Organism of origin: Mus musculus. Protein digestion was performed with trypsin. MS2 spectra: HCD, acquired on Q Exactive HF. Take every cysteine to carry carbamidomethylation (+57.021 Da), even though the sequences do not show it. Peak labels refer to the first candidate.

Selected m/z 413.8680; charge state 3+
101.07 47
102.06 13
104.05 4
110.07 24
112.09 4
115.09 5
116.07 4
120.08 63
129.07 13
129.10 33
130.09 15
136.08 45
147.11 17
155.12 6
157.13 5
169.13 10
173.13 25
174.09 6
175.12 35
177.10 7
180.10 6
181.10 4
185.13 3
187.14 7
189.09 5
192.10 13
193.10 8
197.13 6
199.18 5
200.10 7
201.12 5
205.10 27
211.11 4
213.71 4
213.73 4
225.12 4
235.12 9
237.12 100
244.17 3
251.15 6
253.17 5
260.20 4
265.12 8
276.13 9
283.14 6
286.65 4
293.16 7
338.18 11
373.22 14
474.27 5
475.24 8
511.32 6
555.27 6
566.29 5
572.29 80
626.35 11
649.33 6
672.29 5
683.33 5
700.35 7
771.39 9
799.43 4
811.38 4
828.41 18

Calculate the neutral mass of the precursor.
1238.582 Da, obtained as 3 × (m/z − 1.00728).

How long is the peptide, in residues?
Residues: 10.

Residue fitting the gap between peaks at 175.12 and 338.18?
The separation is 163.06, consistent with tyrosine (Y) at residue mass 163.06.

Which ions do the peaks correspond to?
175.12 -> y1, 338.18 -> y2, 475.24 -> y3, 572.29 -> y4, 286.65 -> y4^2, 700.35 -> y5, 771.39 -> y6, 828.41 -> y7, 265.12 -> b2, 555.27 -> y4-NH3, 683.33 -> y5-NH3, 811.38 -> y7-NH3, 237.12 -> a2, 129.07 -> internal GA, 177.10 -> internal FG-CO, 200.10 -> internal AQ, 205.10 -> internal FG, 235.12 -> internal PH, 276.13 -> internal FGA, 101.07 -> imm(Q), 110.07 -> imm(H), 112.09 -> imm(R-NH3), 120.08 -> imm(F), 136.08 -> imm(Y)

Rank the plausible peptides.
TYFGAQPHYR
How sure: 0.99